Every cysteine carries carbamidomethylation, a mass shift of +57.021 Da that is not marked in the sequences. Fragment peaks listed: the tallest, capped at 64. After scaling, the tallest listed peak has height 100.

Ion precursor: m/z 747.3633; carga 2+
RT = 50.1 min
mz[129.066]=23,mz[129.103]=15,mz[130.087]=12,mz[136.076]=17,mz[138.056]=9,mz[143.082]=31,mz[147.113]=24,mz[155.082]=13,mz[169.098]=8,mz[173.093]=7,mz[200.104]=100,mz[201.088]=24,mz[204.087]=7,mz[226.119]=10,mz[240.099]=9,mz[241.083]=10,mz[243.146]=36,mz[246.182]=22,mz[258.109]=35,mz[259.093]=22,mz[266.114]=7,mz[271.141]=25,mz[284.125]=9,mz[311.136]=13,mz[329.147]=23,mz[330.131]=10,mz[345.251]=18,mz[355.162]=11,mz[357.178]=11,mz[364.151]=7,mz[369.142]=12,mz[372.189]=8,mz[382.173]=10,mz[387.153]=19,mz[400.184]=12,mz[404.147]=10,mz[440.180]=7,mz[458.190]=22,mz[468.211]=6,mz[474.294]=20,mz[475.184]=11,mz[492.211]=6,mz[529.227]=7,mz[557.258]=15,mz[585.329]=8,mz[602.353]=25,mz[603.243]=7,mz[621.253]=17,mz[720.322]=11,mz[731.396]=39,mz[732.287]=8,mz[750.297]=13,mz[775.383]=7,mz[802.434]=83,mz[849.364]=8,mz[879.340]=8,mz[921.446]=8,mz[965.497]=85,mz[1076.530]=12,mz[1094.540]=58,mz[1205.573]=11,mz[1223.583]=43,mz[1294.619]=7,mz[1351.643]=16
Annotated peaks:
129.066	int. AG
129.103	y1-H2O
130.087	y1-NH3
136.076	imm(Y)
143.082	b2
147.113	y1
173.093	int. AE-CO
200.104	b3
201.088	int. AE
241.083	int. EE-H2O
243.146	a4
246.182	y2
258.109	int. Q[+0.9840]Q
259.093	int. EE
271.141	b4
329.147	int. AQ[+0.9840]Q
330.131	int. AEE
345.251	y3
357.178	int. QEV
364.151	int. EYA
369.142	int. Q[+0.9840]QE-H2O
372.189	a5
382.173	b5-H2O
387.153	int. Q[+0.9840]QE
400.184	b5
458.190	int. AQ[+0.9840]QE
474.294	y4
492.211	int. YAQ[+0.9840]Q
529.227	b6
585.329	y5-NH3
602.353	y5
731.396	y6
802.434	y7
965.497	y8
1076.530	y9-H2O
1094.540	y9
1205.573	y10-H2O
1223.583	y10
1294.619	y11
1351.643	y12
Suggested sequence: AAGAEEYAQ[+0.9840]QEVVK
Estimated confidence: confident
Molecular formula: C64H100N16O25
Theoretical neutral mass: 1492.7046 Da
Precursor mass error: +5.0 ppm
Explained intensity: 81%
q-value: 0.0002
From protein: 2',3'-cyclic-nucleotide 3'-phosphodiesterase (Cnp, P16330)
Location: 261-274
Taxon: Mus musculus
Order taken from the database: none

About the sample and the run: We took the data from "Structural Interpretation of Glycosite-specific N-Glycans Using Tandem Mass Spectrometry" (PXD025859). Proteins reduced (DTT), alkylated (iodoacetamide), trypsin digested twice, desalted on C18/HLB; intact glycopeptides enriched by Oasis MAX and/or ZIC-HILIC in different orders; some treated with exoglycosidases; LC-MS/MS on Orbitrap Fusion Lumos with stepped collision energy. Conditions of this sample: organism: Mus musculus; material: brain; treatment: untreated; extract: MAX glycopeptide enrichment. Proteolysis: trypsin. The peptide ions were fragmented by HCD; the mass spectrometer was Orbitrap Fusion Lumos.